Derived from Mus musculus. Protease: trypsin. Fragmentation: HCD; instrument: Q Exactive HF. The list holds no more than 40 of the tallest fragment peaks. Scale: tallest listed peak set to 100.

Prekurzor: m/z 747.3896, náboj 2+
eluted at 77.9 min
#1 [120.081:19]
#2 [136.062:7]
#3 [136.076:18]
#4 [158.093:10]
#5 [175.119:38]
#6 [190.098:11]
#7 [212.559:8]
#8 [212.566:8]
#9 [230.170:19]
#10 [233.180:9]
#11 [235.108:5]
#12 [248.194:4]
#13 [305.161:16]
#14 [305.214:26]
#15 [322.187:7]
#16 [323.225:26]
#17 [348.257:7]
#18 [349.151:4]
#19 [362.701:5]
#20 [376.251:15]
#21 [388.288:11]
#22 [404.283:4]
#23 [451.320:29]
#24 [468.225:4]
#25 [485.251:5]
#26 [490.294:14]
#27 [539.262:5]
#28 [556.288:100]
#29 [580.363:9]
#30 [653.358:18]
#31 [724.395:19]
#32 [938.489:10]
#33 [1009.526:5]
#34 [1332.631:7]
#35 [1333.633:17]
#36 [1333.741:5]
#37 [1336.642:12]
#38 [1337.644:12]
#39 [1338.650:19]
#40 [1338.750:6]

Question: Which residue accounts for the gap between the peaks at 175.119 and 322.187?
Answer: It works out to 147.068, which fits phenylalanine (F) (residue mass 147.068).

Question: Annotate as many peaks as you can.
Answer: 175.12 (y1+) | 322.19 (y2+) | 485.25 (y3+) | 556.29 (y4+) | 376.25 (b1+) | 490.29 (b2+) | 653.36 (b3+) | 724.40 (b4+) | 938.49 (b6+) | 1009.53 (b7+) | 158.09 (y1-NH3+) | 305.16 (y2-NH3+) | 468.23 (y3-NH3+) | 539.26 (y4-NH3+) | 348.26 (a1+) | 235.11 (int. YA) | 349.15 (int. NYA) | 120.08 (imm(F)) | 136.08 (imm(Y)) | 305.21 (cleaved tag)

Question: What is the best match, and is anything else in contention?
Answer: (+304.21)-ANYAVDAYFR
Confidence: 0.99